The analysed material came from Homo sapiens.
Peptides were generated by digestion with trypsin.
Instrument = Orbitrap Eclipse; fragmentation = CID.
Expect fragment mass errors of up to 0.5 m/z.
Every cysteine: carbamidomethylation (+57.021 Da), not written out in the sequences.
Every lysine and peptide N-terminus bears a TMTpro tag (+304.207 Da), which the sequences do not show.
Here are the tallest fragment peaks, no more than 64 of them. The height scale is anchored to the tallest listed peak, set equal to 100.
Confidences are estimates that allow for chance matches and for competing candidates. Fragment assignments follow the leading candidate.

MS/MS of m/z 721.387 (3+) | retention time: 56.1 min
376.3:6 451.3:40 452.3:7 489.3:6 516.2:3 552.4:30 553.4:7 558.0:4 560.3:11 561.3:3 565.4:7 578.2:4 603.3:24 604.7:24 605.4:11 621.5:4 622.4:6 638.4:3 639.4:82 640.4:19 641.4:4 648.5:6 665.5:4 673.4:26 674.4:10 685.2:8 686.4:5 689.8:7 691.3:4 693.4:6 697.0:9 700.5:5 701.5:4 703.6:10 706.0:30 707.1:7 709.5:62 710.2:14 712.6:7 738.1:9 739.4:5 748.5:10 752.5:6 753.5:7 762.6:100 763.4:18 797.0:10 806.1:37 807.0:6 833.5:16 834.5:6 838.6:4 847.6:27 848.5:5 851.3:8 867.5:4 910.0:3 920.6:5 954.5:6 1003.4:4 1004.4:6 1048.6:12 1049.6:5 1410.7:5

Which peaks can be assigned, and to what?
b11++	762.6
y3	639.4
y1	451.3
b12++	806.1
b10++	706.0
y2	552.4
b13-H2O++	847.6
b4	673.4
b8++	604.7
y3 13C	640.4
b5	833.5
b7	1048.6
b3	560.3
b12-H2O++	797.0
b4 13C	674.4
b10-H2O++	697.0
y2 13C	553.4
b11-H2O++	753.5
y1 13C	452.3
b5 13C	834.5
y4	752.5
b1	376.3
b9++	648.5
b2	489.3
y6	954.5
b6	920.6
b7 13C	1049.6
b10	1410.7
y7++	558.0
y9++	665.5
y5	867.5
y3-H2O	621.5
b3 13C	561.3

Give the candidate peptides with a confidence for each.
1. ALAICSQCSDISTK 99%

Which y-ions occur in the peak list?
y1, y2, y3, y4, y5, y6, y7 and y9.

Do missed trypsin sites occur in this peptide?
The peptide contains none.